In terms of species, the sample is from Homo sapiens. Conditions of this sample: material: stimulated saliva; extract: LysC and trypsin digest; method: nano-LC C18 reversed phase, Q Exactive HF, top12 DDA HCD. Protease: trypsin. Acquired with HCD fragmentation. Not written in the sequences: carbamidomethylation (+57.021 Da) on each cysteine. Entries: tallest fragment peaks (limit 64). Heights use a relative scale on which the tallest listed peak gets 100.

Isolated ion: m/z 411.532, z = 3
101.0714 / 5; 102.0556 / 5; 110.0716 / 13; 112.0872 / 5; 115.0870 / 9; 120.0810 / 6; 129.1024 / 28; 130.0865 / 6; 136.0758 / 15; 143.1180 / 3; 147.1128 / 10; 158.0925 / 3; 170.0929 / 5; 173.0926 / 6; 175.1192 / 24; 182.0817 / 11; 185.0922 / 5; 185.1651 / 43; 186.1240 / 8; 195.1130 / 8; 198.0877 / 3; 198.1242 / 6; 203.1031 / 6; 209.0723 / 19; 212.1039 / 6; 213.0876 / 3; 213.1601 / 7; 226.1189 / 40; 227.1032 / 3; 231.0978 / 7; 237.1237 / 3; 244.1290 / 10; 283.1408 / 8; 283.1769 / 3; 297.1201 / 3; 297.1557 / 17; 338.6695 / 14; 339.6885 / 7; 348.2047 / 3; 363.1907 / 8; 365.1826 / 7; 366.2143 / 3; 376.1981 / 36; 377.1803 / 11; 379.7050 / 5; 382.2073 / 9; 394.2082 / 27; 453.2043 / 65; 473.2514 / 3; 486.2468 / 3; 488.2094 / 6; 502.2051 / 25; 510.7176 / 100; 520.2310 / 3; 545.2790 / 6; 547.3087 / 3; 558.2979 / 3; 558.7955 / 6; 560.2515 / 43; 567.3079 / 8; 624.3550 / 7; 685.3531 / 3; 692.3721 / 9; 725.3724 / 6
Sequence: LVN[+0.9840]GDGRCQGR
Est. probability: 99%
Mods: deamidation on N3 | Formula: C47H81N19O18S | Calculated mass: 1231.5728 Da | Backbone bonds with an ion: 6 of 10 | Source protein: Scavenger receptor cysteine-rich domain-containing protein DMBT1 (DMBT1, Q9UGM3) | Residues: 104-114 | Taxon: Homo sapiens | Neutral mass: 1231.574 Da | Order not shown by the fragments: G4-G6, C8-G10
Peak assignments: 101.0714: imm(Q); 112.0872: imm(R-NH3); 158.0925: y_1-NH3; 175.1192: y_1; 185.1651: a_2; 213.1601: b_2; 338.6695: y_5++; 453.2043: y_8++; 502.2051: y_9-NH3++; 510.7176: y_9++; 520.2310: y_4; 560.2515: y_10++